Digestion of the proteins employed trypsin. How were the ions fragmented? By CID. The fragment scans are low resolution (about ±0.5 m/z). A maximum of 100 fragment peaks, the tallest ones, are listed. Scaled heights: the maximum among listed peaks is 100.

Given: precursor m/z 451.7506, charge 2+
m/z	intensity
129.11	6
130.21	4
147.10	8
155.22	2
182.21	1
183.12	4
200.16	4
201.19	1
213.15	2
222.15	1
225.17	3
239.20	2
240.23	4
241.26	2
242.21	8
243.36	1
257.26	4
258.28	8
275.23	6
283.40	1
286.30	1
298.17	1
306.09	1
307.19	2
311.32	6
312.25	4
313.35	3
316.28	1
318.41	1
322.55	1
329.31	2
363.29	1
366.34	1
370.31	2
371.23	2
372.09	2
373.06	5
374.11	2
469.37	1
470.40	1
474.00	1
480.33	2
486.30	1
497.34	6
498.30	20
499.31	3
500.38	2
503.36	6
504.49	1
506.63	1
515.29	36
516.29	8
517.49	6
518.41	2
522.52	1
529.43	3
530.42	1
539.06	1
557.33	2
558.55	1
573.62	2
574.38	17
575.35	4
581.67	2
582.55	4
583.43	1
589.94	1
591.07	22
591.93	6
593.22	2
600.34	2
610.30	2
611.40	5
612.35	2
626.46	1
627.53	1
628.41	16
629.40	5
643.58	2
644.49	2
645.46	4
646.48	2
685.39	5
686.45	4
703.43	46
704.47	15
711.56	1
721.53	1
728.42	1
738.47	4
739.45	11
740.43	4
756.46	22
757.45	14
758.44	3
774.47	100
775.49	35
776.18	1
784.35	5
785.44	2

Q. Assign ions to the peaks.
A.
129.11 → y1-H2O
147.10 → y1
183.12 → b2-NH3
200.16 → b2
257.26 → y2-H2O
258.28 → y2-NH3 or b5^2
275.23 → y2
311.32 → b3-H2O
497.34 → b5-H2O
498.30 → b5-NH3
499.31 → b5-NH3 isotope
503.36 → y4
504.49 → y4 isotope
515.29 → b5
516.29 → b5 isotope
574.38 → y5
575.35 → y5 isotope
611.40 → b6-NH3
612.35 → b6-NH3 isotope
628.41 → b6
629.40 → b6 isotope
685.39 → y6-H2O
703.43 → y6
704.47 → y6 isotope
738.47 → b7-H2O
739.45 → b7-NH3
740.43 → b7-NH3 isotope
756.46 → b7
774.47 → y7
775.49 → y7 isotope

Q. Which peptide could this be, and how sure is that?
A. KAEADIQK - 0.99

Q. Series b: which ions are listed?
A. b2, b5, b6 and b7.

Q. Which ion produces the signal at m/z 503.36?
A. The signal at m/z 503.36 is annotated y4: the last 4 residues (DIQK), charge 1+.

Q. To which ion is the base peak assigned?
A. The identity of the m/z 774.47 peak is y7: the last 7 residues (AEADIQK), charge 1+.

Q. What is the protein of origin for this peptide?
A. Ribosome-recycling factor (frr, P61302, Bdellovibrio bacteriovorus), residues 156 to 163.